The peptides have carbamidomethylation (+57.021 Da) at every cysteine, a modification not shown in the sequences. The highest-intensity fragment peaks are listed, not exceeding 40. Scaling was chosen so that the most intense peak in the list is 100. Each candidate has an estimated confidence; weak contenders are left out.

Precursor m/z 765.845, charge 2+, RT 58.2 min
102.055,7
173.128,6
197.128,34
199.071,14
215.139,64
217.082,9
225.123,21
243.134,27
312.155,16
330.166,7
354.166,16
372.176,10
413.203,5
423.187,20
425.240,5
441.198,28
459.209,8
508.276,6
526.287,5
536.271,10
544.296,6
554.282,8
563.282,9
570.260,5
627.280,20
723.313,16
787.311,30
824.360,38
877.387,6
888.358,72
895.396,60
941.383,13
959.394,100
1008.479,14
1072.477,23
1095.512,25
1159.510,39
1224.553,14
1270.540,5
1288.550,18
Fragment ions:
570.260	y4
627.280	y5
787.311	y6
888.358	y7
959.394	y8
1072.477	y9
1159.510	y10
1288.550	y11
243.134	b2
372.176	b3
459.209	b4
563.282	y5-CH4SO
723.313	y6-CH4SO
824.360	y7-CH4SO
895.396	y8-CH4SO
941.383	y8-H2O
1008.479	y9-CH4SO
1095.512	y10-CH4SO
1224.553	y11-CH4SO
1270.540	y11-H2O
225.123	b2-H2O
354.166	b3-H2O
441.198	b4-H2O
554.282	b5-H2O
102.055	a1
215.139	a2
199.071	ES-H2O internal
217.082	ES internal
312.155	LES-H2O internal
330.166	LES internal
ID: ELESLATCGM(ox)FEK (prob. 99%)
Modified residues: oxidation on M10; Molecular formula: C64H103N15O24S2; Monoisotopic mass: 1529.6742 Da; Intensity explained: 88%; Observed mass: 1529.675 Da; Order not fixed by the main ion series: E1-L2, M10-K13

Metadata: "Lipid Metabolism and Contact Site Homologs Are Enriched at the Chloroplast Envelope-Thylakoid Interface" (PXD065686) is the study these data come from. Source organism: Lathyrus oleraceus. Recorded for this sample: material: chloroplast membrane fraction; extract: sucrose gradient membrane fraction, in-gel tryptic digest. Protein cleavage by trypsin. Spectra were acquired on Orbitrap Eclipse.